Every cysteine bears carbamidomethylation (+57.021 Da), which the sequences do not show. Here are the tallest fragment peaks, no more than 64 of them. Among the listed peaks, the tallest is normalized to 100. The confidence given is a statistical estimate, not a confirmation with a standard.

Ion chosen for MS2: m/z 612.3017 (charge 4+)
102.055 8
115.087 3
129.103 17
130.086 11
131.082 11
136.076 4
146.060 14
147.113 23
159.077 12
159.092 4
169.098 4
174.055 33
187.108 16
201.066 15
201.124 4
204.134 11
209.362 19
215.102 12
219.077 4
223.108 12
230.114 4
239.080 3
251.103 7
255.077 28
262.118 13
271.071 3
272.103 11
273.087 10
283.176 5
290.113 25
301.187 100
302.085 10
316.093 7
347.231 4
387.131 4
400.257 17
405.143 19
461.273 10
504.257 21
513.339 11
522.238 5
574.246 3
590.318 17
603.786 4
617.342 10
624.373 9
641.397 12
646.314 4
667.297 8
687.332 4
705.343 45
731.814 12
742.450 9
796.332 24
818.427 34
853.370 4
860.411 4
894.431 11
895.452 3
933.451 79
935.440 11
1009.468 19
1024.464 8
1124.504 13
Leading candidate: VSEKDSEKGEEDEELTQLVPGK
Assignment confidence: 0.99
Mods: none
Formula: C102H168N26O43
Calculated mass: 2445.1759 Da
Source protein: GDP-fucose transporter 1 (GFT1, Q84L08)
Position in protein: 315-336
Ions assigned: 147.113: y1 | 204.134: y2 | 301.187: y3 | 400.257: y4 | 513.339: y5 | 641.397: y6 | 742.450: y7 | 187.108: b2 | 646.314: b6 | 667.297: b12²⁺ | 731.814: b13²⁺ | 796.332: b14²⁺ | 129.103: y1-H2O | 130.086: y1-NH3 | 283.176: y3-H2O | 624.373: y6-NH3 | 169.098: b2-H2O | 102.055: immonium E

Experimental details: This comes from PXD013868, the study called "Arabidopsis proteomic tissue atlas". The biological material was derived from Arabidopsis thaliana. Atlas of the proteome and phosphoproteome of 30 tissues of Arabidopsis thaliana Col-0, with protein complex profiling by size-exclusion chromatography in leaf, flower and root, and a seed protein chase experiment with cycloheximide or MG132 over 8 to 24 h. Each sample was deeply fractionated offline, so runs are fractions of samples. Sample conditions: strain: Columbia-0; genotype: wild type. The proteins were cleaved with trypsin. Acquired on Q Exactive HF with HCD.